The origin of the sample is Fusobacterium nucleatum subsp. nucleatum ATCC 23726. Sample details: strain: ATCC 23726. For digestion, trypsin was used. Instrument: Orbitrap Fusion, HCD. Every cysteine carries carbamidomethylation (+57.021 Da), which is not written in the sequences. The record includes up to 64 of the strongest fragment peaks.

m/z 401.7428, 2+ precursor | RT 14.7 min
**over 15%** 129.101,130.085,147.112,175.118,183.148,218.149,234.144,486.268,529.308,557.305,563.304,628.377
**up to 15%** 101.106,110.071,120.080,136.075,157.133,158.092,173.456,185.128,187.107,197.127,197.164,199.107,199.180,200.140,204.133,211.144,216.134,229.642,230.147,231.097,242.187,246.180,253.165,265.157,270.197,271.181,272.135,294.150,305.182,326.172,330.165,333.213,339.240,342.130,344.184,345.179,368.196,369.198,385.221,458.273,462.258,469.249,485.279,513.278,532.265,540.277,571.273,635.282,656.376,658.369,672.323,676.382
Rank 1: LRDTAVK [tentative, 60%]
Neutral mass: 801.471 Da
Annotated peaks:
101.106 K immonium
129.101 y1-H2O
130.085 y1-NH3
147.112 y1
246.180 y2
253.165 b2-NH3
270.197 b2
368.196 b3-NH3
385.221 b3
458.273 a4
469.249 b4-NH3
486.268 b4
529.308 a5
540.277 b5-NH3
557.305 b5
628.377 a6
656.376 b6